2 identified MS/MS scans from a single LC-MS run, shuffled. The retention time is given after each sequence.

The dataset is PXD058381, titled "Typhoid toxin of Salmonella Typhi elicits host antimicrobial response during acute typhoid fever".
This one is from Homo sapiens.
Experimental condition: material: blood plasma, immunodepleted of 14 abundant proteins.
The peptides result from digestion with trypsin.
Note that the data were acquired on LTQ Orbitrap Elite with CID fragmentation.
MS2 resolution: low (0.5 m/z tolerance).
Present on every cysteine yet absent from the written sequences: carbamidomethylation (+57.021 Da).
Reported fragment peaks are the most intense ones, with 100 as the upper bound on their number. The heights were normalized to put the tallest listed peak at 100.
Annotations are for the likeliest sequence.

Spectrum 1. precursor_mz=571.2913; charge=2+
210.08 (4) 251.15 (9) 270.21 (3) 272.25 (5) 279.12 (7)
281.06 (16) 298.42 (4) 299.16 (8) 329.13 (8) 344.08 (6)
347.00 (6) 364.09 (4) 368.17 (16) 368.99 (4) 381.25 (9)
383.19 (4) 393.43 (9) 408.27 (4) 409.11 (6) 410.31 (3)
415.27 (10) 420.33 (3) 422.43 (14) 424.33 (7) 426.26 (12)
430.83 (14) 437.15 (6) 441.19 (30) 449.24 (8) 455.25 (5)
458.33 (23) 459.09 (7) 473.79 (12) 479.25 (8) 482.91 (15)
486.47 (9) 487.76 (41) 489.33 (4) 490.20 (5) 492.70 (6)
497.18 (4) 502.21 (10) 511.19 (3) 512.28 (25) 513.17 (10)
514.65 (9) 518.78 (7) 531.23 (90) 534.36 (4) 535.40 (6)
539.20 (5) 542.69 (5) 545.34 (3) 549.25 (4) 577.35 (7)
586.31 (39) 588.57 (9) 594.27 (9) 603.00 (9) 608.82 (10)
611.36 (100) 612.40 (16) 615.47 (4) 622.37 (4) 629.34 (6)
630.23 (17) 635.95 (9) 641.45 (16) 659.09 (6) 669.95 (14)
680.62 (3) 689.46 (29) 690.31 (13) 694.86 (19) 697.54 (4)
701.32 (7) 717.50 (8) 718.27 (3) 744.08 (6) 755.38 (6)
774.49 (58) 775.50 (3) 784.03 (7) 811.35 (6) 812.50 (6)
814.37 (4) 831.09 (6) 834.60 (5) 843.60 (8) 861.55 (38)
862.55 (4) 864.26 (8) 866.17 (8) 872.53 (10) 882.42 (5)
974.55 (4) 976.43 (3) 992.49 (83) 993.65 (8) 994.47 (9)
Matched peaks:
- y2, 281.06
- y3, 368.17
- y4, 531.23
- y5, 630.23
- y6, 701.32
- b4, 441.19
- b5, 512.28
- b6, 611.36
- b7, 774.49
- b8, 861.55
- b9, 992.49
- y7-H2O, 811.35
- b6-NH3, 594.27
- b9-H2O, 974.55
- y3 isotope, 368.99
- b6 isotope, 612.40
- b7 isotope, 775.50
- b8 isotope, 862.55
- b9 isotope, 993.65
Candidates, best first:
1. KALQAVYSMM: almost certain
Eluted at 59.1 min

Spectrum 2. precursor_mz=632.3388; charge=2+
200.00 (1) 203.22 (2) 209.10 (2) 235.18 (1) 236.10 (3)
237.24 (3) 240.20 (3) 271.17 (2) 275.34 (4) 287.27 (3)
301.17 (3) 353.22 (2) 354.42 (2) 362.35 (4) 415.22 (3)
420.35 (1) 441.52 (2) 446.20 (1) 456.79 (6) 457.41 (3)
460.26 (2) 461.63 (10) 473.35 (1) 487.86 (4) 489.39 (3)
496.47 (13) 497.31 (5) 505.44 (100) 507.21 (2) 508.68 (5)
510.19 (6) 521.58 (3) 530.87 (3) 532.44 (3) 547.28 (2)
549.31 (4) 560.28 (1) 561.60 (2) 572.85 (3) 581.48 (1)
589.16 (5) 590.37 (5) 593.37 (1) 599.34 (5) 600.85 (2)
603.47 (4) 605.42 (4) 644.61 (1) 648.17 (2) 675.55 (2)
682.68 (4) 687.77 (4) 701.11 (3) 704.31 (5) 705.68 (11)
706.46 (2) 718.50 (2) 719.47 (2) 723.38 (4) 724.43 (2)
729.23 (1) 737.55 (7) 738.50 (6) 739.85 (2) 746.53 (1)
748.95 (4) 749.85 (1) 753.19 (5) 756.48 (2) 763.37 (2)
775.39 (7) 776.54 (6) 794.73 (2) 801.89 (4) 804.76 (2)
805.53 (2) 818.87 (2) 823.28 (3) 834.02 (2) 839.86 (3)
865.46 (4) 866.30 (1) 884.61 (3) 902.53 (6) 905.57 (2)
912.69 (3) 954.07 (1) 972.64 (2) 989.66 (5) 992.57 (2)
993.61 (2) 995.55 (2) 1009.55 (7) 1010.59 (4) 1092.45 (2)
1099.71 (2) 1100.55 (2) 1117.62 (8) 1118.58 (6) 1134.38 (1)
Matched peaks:
- y2, 275.34
- y3, 362.35
- y5, 590.37
- y6, 704.31
- y9, 1009.55
- y9(2+), 505.44
- b4, 489.39
- b8, 902.53
- b9, 989.66
- b10, 1117.62
- y9-H2O(2+), 496.47
- b8-H2O, 884.61
- b10-H2O, 1099.71
- b10-NH3, 1100.55
- y4 or a4, 461.63
- y9 isotope, 1010.59
- b10 isotope, 1118.58
Candidates, best first:
1. (fo)-LLPHANEVSQK: highly likely
Eluted at 44.0 min